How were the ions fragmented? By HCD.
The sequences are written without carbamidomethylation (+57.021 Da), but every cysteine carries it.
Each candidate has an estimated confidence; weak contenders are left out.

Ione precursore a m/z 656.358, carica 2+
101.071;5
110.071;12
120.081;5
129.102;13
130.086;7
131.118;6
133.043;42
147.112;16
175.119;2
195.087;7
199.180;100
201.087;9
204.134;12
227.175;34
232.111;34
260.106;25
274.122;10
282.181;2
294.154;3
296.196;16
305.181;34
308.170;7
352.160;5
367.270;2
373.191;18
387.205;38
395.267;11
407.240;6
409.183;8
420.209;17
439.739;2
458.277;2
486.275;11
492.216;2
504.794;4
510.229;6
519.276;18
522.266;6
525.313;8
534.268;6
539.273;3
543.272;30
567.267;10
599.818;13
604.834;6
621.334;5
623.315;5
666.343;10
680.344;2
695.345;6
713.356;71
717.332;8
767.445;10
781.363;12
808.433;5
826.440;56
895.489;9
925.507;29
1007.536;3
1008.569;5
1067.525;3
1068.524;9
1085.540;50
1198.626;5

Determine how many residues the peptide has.
A total of 12 residues.

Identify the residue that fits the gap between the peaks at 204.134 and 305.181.
The residue mass of threonine (T) is 101.048, which matches the gap of 101.047.

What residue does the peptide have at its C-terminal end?
That is lysine (K).

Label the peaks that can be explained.
  110.071 imm H
  129.102 y1-H2O
  130.086 y1-NH3
  133.043 imm C(cam)
  147.112 y1
  195.087 GH internal
  199.180 a2
  204.134 y2
  227.175 b2
  232.111 CV-CO internal
  260.106 CV internal
  274.122 IC internal
  294.154 GHV internal
  305.181 y3
  308.170 LGH internal
  352.160 HVD internal
  373.191 ICV internal
  387.205 b3
  407.240 VLGH internal
  409.183 GHVD internal
  420.209 y4
  458.277 a4
  486.275 b4
  519.276 y5
  534.268 y10-H2O++
  543.272 y10++
  599.818 y11++
  695.345 y7-H2O
  713.356 y7
  808.433 y8-H2O
  826.440 y8
  925.507 y9
  1007.536 b9
  1067.525 y10-H2O
  1085.540 y10
  1198.626 y11

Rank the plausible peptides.
1. IICVLGHVDTGK (0.99)

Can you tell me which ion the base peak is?
At m/z 199.180: a2, corresponding to the first 2 residues (II), charge 1+, minus CO.

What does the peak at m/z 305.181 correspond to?
m/z 305.181 = y3; the last 3 residues (TGK), charge 1+.